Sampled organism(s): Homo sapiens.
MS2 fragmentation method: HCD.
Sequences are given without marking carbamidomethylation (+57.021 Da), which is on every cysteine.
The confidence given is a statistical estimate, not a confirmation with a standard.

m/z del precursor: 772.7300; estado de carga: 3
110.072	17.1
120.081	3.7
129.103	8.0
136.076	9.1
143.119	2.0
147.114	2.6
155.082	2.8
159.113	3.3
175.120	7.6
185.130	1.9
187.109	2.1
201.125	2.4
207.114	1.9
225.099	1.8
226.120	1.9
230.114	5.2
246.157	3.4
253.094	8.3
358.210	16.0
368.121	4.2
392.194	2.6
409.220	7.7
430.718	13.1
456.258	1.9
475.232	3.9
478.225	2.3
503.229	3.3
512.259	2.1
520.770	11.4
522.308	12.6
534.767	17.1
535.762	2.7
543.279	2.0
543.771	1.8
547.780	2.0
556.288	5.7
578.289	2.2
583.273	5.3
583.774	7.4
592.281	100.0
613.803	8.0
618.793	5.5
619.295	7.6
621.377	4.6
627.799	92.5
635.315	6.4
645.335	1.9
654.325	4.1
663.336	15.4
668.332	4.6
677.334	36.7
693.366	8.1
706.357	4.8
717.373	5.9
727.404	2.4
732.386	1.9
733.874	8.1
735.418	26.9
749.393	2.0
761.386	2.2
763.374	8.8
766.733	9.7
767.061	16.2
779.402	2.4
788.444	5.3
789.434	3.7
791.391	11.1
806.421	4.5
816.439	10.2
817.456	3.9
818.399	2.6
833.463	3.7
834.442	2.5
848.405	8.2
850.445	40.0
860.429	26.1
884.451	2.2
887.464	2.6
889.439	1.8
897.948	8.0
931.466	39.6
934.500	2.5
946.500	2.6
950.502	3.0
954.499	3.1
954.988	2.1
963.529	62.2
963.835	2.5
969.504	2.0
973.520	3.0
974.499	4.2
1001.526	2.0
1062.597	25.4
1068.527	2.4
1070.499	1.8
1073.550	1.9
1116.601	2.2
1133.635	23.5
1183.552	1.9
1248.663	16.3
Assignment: IADRFNVDHDAVLDNVLYAR (99%)
Mods: none | Molecular formula: C102H158N30O32 | Calculated monoisotopic mass: 2315.1658 Da | Protein: Meiotic recombination protein DMC1/LIM15 homolog (DMC1, Q14565) | Taxon: Homo sapiens | Measured neutral mass: 2315.168 Da | Order not shown by the fragments: I1-A2, D3-R4, F5-N6
Interpreted peaks: 110.072 = H immonium, 120.081 = F immonium, 136.076 = Y immonium, 175.120 = y1, 185.130 = b2, 225.099 = internal-DH-CO, 246.157 = y2, 253.094 = internal-DH, 368.121 = internal-DHD, 392.194 = y3-NH3, 409.220 = y3, 456.258 = b4, 522.308 = y4, 534.767 = b9^2+, 583.273 = b10-H2O^2+, 583.774 = b10-H2O^2+ 13C, 592.281 = b10^2+, 618.793 = b11-H2O^2+, 619.295 = b11-H2O^2+ 13C, 621.377 = y5, 627.799 = b11^2+, 668.332 = b12-H2O^2+, 677.334 = b12^2+, 693.366 = y12^2+, 717.373 = b6, 733.874 = b13^2+, 735.418 = y6, 766.733 = parent-H2O^3+, 767.061 = parent-NH3^3+, 788.444 = a7, 791.391 = b14^2+, 816.439 = b7, 848.405 = b15^2+, 850.445 = y7, 889.439 = b16-NH3^2+, 897.948 = b16^2+, 931.466 = b8, 946.500 = y8-NH3, 963.529 = y8, 1062.597 = y9, 1068.527 = b9, 1116.601 = y10-NH3, 1133.635 = y10, 1183.552 = b10, 1248.663 = y11